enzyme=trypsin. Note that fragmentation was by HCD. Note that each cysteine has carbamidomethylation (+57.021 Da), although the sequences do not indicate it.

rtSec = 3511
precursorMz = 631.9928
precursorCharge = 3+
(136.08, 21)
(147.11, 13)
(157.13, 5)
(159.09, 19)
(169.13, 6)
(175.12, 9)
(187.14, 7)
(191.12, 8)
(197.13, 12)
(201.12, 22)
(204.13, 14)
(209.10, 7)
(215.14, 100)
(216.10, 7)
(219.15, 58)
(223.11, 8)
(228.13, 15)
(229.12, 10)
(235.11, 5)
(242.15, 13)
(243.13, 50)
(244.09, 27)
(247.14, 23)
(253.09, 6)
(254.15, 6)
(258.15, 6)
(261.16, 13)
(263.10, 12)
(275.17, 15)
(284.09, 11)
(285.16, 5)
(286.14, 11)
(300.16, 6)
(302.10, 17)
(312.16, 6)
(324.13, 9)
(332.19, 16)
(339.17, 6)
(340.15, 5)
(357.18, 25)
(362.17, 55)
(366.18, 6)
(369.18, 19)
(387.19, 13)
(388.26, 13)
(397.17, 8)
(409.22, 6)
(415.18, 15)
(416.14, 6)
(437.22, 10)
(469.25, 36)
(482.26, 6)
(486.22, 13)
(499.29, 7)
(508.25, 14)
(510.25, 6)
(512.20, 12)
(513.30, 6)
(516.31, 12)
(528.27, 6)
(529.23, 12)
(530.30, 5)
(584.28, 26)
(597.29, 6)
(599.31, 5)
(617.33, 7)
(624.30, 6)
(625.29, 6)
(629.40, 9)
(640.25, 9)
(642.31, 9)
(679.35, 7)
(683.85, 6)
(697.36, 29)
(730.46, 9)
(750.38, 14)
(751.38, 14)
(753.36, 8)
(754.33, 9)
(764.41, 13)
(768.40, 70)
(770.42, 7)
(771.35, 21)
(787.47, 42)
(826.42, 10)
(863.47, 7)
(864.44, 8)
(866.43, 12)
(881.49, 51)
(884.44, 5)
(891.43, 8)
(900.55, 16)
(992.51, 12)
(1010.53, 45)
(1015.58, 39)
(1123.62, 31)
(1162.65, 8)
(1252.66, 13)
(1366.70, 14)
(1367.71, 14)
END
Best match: LEGDINELEIALDHANK (confident, 99%)
Error: +4.5 ppm
Intensity explained: 57%
Cleavages seen: 15 of 16
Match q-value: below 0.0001
Peak identities: 147.11 [y1] | 201.12 [internal-DI-CO] | 209.10 [internal-HA] | 215.14 [a2] | 216.10 [internal-NE-CO] | 228.13 [internal-IN] | 229.12 [internal-DI] | 243.13 [b2] | 244.09 [internal-NE] | 253.09 [internal-DH] | 261.16 [y2] | 284.09 [internal-EGD-H2O] | 286.14 [internal-GDI] | 300.16 [b3] | 302.10 [internal-EGD] | 324.13 [internal-DHA] | 332.19 [y3] | 339.17 [internal-INE-H2O] | 357.18 [internal-INE] | 366.18 [internal-LDH] | 387.19 [a4] | 397.17 [b4-H2O] | 415.18 [b4] | 437.22 [internal-ALDH] | 469.25 [y4] | 486.22 [internal-NELE] | 510.25 [b5-H2O] | 528.27 [b5] | 584.28 [y5] | 624.30 [b6-H2O] | 625.29 [b6-NH3] | 642.31 [b6] | 679.35 [y6-H2O] | 683.85 [y12++] | 697.36 [y6] | 754.33 [b7-NH3] | 768.40 [y7] | 771.35 [b7] | 826.42 [y15++] | 863.47 [y8-H2O] | 866.43 [b8-H2O] | 881.49 [y8] | 884.44 [b8] | 992.51 [y9-H2O] | 1010.53 [y9] | 1123.62 [y10] | 1252.66 [y11] | 1366.70 [y12] | 1367.71 [y12 isotope]